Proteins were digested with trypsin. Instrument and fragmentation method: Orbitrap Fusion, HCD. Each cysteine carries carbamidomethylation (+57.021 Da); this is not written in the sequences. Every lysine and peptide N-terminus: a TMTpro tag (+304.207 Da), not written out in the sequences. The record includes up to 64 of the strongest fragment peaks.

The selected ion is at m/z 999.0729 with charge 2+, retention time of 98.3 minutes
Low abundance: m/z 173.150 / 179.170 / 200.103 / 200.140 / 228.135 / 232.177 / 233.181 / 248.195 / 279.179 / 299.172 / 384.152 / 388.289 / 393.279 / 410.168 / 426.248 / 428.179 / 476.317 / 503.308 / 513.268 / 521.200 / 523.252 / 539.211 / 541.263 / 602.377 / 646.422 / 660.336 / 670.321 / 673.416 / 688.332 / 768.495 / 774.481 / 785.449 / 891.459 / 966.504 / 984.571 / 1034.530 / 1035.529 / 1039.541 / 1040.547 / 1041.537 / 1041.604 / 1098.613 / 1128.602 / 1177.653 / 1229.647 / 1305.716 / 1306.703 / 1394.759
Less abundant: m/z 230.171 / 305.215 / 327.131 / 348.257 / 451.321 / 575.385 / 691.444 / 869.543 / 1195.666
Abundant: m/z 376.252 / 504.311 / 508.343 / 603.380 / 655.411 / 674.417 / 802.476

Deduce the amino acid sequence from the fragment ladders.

With m/z 999.0729 and charge 2+, the precursor has a neutral mass of 1996.131 Da.

y ladder as read from the C-terminus, with water plus a proton (19.018) as the base:
y1 451.321: +432.303 = K(+304.21)
y2 508.343: +57.022 = G
y3 655.411: +147.068 = F
y4 768.495: +113.084 = L/I
y5 869.543: +101.048 = T
y6 984.571: +115.028 = D
y? 1098.613: +114.042 = a gap consistent with N, or G + G
y? 1195.666: +97.053 = P
y? 1394.759: +199.093 = a gap, perhaps A + Q
Whole peptide (MH+) minus the last y ion: 602.38 = a gap (residues unknown)

Here is the b series, read from the N-terminus and starting from a proton (1.007):
b1 376.252: +375.245 = A with the terminal +304.21
b2 504.311: +128.059 = Q
b3 603.380: +99.069 = V
b4 674.417: +71.037 = A
b5 802.476: +128.059 = Q
b? 1128.602: +326.126 = a gap consistent with Y + Y
b? 1229.647: +101.045 = T

Partial sequence: AQVAQP[gap 114.042]DTLFGK. L is written for L/I.

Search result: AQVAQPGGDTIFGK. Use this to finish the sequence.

- GG: calculated 114.043, observed 114.042
Peptide mass: 1996.124 Da (calculated).

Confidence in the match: 99%
Peak identities: 200.103 -> AQ internal | 200.140 -> QV-CO internal | 228.135 -> QV internal | 299.172 -> QVA internal | 305.215 -> tag ion | 327.131 -> PGGD internal | 348.257 -> a1 | 376.252 -> b1 | 428.179 -> PGGDT internal | 451.321 -> y1 | 476.317 -> a2 | 504.311 -> b2 | 508.343 -> y2 | 541.263 -> PGGDTI internal | 575.385 -> a3 | 603.380 -> b3 | 646.422 -> a4 | 655.411 -> y3 | 674.417 -> b4 | 768.495 -> y4 | 774.481 -> a5 | 785.449 -> b5-NH3 | 802.476 -> b5 | 869.543 -> y5 | 984.571 -> y6 | 1098.613 -> y8 | 1128.602 -> b9 | 1177.653 -> y9-H2O | 1195.666 -> y9 | 1229.647 -> b10 | 1305.716 -> y10-H2O | 1306.703 -> y10-NH3 | 1394.759 -> y11